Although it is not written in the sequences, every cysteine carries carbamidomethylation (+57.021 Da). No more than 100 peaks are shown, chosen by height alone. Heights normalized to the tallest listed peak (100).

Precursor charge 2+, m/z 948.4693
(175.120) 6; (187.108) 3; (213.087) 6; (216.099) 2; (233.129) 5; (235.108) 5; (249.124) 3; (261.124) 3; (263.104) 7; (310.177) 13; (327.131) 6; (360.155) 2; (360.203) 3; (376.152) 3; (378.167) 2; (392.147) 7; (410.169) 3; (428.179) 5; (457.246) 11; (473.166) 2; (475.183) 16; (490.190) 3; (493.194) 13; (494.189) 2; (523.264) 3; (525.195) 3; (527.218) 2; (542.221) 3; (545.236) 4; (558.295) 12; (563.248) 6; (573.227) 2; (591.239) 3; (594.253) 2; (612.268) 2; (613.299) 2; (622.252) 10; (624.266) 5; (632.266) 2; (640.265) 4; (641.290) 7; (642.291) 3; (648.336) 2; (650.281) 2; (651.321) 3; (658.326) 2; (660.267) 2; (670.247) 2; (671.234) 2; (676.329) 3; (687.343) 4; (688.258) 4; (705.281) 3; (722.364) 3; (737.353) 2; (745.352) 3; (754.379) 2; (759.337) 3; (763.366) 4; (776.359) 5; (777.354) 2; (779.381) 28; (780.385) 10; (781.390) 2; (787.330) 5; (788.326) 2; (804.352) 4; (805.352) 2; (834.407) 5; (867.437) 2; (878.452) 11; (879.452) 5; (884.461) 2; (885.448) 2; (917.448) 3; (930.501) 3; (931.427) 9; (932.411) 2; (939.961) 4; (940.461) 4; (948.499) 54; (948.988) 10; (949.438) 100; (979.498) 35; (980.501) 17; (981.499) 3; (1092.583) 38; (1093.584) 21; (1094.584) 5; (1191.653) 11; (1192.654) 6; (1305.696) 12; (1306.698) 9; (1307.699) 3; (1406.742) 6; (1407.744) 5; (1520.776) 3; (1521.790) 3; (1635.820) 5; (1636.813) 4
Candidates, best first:
- YPDNTNVITVGAQYGQR (0.99)
Formula: C82H126N24O28
Matched intensity: 50%
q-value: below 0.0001
Protein match: EGF-like domain-containing protein (A0A8R2R6G7)
Protein positions: 956-972
Organism: Bombyx mori
Order taken from the database: Y1-P2, G15-Q16
Ion assignments: 175.12 = y1; 360.20 = y3; 523.26 = y4; 651.32 = y5; 722.36 = y6; 779.38 = y7; 878.45 = y8; 979.50 = y9; 1092.58 = y10; 1191.65 = y11; 1305.70 = y12; 1406.74 = y13; 1520.78 = y14; 1635.82 = y15; 261.12 = b2; 376.15 = b3; 490.19 = b4; 591.24 = b5; 705.28 = b6; 804.35 = b7; 917.45 = b8; 473.17 = b4-NH3; 573.23 = b5-H2O; 688.26 = b6-NH3; 787.33 = b7-NH3; 233.13 = a2; 563.25 = a5; 776.36 = a7; 939.96 = precursor-NH3^2; 213.09 = internal-PD; 216.10 = internal-NT; 327.13 = internal-PDN; 428.18 = internal-PDNT; 542.22 = internal-PDNTN; 641.29 = internal-PDNTNV; 642.29 = internal-PDNTNV isotope; 780.39 = y7 isotope; 781.39 = y7 2nd isotope; 788.33 = b7-NH3 isotope; 805.35 = b7 isotope; 879.45 = y8 isotope; 940.46 = precursor-NH3^2 isotope; 980.50 = y9 isotope; 981.50 = y9 2nd isotope; 1093.58 = y10 isotope; 1094.58 = y10 2nd isotope; 1192.65 = y11 isotope; 1306.70 = y12 isotope; 1307.70 = y12 2nd isotope; 1407.74 = y13 isotope; 1521.79 = y14 isotope; 1636.81 = y15 isotope

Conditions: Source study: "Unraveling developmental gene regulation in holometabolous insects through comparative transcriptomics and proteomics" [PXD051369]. Sampled organism(s): Bombyx mori. Experimental condition: material: whole animal; time: pupa, day 3 post-pupation; stage: pupa. Proteolytic enzyme: trypsin. Spectra were acquired by HCD fragmentation; the instrument was Orbitrap Exploris 480.